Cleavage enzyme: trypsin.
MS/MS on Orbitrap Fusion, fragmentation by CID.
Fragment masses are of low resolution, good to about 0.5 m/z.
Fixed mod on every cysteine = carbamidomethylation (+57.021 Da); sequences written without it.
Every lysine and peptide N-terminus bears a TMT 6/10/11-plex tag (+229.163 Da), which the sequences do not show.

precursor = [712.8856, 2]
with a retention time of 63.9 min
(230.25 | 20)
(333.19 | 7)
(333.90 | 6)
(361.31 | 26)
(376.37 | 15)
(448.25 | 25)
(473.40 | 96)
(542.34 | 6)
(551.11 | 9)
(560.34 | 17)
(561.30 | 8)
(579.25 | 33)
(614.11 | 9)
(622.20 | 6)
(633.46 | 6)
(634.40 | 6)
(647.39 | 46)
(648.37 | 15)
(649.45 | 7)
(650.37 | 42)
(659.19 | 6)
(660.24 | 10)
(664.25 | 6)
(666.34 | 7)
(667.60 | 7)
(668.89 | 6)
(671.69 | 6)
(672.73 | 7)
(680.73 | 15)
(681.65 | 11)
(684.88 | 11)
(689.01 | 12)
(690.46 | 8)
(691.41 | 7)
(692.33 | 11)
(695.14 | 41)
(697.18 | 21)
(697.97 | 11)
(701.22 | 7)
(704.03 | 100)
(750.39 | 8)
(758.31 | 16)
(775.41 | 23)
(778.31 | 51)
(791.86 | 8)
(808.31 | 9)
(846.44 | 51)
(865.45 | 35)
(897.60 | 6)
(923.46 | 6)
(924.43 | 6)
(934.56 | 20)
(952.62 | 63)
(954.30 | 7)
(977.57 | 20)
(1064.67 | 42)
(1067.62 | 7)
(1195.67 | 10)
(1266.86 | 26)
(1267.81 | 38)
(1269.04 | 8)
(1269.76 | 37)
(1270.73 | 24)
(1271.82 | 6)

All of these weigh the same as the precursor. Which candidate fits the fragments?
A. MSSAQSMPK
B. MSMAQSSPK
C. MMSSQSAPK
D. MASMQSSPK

Candidate B.

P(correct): 0.99
What each peak is:
333.19  a_1
361.31  b_1
376.37  y_1
448.25  b_2
473.40  y_2
542.34  y_3-H2O
560.34  y_3
579.25  b_3
647.39  y_4
648.37  y_4 13C
650.37  b_4
704.03  prec-H2O^2
750.39  a_5
775.41  y_5
778.31  b_5
846.44  y_6
865.45  b_6
924.43  a_7
934.56  b_7-H2O
952.62  b_7
977.57  y_7
1064.67  y_8